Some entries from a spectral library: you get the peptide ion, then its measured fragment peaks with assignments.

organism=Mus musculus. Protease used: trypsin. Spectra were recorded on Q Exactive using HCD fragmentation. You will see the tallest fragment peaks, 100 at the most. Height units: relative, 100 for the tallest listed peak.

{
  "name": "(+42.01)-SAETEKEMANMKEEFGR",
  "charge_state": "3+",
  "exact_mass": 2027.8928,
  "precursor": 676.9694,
  "mz": [147.112, 155.081, 157.097, 158.092, 159.076, 169.097, 169.133, 173.092, 173.128, 175.118, 183.076, 185.091, 186.087, 195.076, 197.128, 201.086, 201.123, 202.107, 203.102, 213.086, 224.102, 232.140, 240.133, 241.081, 242.113, 244.092, 302.876, 304.160, 327.202, 330.129, 336.166, 341.181, 355.197, 364.160, 379.208, 426.270, 448.717, 476.282, 488.233, 493.205, 504.239, 508.251, 542.207, 567.258, 589.367, 595.242, 604.275, 606.776, 607.279, 619.283, 622.259, 623.263, 624.258, 627.306, 637.237, 637.293, 652.411, 653.418, 665.298, 670.966, 671.301, 687.876, 718.408, 721.312, 735.346, 748.310, 754.419, 765.387, 791.360, 799.346, 799.869, 800.367, 833.435, 841.876, 842.446, 850.389, 861.395, 896.430, 897.422, 897.903, 898.407, 899.409, 905.908, 906.410, 914.912, 915.413, 920.473, 926.398, 950.439, 990.435, 991.422, 1010.472, 1026.533, 1068.510, 1069.511, 1081.505, 1155.544, 1156.546, 1212.546, 1341.592],
  "i": [10, 38, 9, 9, 8, 7, 11, 68, 10, 34, 49, 18, 8, 7, 11, 42, 11, 7, 10, 12, 7, 8, 25, 8, 10, 7, 19, 11, 15, 13, 7, 7, 9, 16, 30, 7, 9, 23, 6, 18, 9, 33, 6, 9, 10, 10, 13, 7, 8, 13, 23, 28, 9, 20, 7, 100, 7, 7, 11, 13, 29, 7, 12, 8, 49, 13, 7, 54, 8, 12, 14, 16, 10, 7, 6, 26, 21, 21, 8, 7, 24, 39, 14, 19, 14, 24, 20, 13, 7, 21, 7, 24, 9, 7, 19, 21, 10, 41, 25, 12],
  "ion": ["", "", "", "y(1)-NH3", "", "", "", "a(2)", "", "y(1)", "b(2)-H2O", "", "internal-AN", "", "", "b(2)", "", "", "", "", "", "y(2)", "", "", "", "", "", "", "", "b(3)", "", "", "", "", "y(3)", "", "y(7)²⁺", "", "internal-ETEK", "", "", "y(4)", "b(5)-H2O", "", "", "", "", "y(10)²⁺", "y(10)²⁺+i", "y(5)-H2O", "", "", "", "", "", "y(5)", "", "", "", "parent-H2O³⁺", "y(11)²⁺", "", "", "", "y(12)²⁺", "", "", "y(6)", "y(13)-NH3²⁺", "b(7)-H2O", "y(13)²⁺", "y(13)²⁺+i", "", "y(14)-NH3²⁺", "", "y(14)²⁺", "", "y(7)", "", "", "", "", "y(15)-H2O²⁺", "y(15)-H2O²⁺+i", "y(15)²⁺", "y(15)²⁺+i", "", "", "y(16)²⁺", "", "", "y(8)", "", "", "", "y(9)", "", "", "y(10)", "y(11)"]
}
ID confidence: very likely, 90%